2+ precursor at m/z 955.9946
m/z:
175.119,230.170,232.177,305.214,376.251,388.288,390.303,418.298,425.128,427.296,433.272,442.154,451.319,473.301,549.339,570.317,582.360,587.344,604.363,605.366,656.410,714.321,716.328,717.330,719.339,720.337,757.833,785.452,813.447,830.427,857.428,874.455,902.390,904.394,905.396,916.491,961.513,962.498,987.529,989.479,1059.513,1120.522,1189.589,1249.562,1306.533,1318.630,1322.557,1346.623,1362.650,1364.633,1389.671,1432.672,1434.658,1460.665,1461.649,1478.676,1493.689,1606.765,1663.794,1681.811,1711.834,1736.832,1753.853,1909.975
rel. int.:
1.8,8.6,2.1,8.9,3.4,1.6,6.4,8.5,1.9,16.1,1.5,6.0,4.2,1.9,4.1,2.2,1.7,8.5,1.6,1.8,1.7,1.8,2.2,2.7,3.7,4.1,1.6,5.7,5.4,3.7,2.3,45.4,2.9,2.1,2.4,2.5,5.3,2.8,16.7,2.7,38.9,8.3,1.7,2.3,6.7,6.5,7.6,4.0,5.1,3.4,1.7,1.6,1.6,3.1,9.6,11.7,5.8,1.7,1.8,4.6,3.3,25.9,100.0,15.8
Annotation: 451.319 y1 +K[TMTpro], 874.455 y5, 989.479 y6 +D, 1120.522 y7 +M, 1249.562 y8 +E, 1362.650 y9 +I, 1493.689 y10 +M, 418.298 b1 +[TMTpro]-L, 549.339 b2 +M, 1346.623 b9, 1460.665 b10 +N, 857.428 y5-NH3, 390.303 a1, 1318.630 a9, 1432.672 a10, 425.128 int. DGTE[Cation:Na], 305.214 whole tag
Candidate sequences:
* [TMTpro]-LMIEMDGTENK[TMTpro] with a sodium ion in place of a proton (+21.982 Da) (unlocalised): 90%
Neutral mass: 1909.975 Da

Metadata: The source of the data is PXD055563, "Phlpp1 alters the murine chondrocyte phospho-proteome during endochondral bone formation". organism=Mus musculus. The sample: material: chondrocytes; extract: total protein (unenriched); fraction: 05. Peptides were produced with trypsin as the protease. For these measurements the instrument was Orbitrap Fusion Lumos.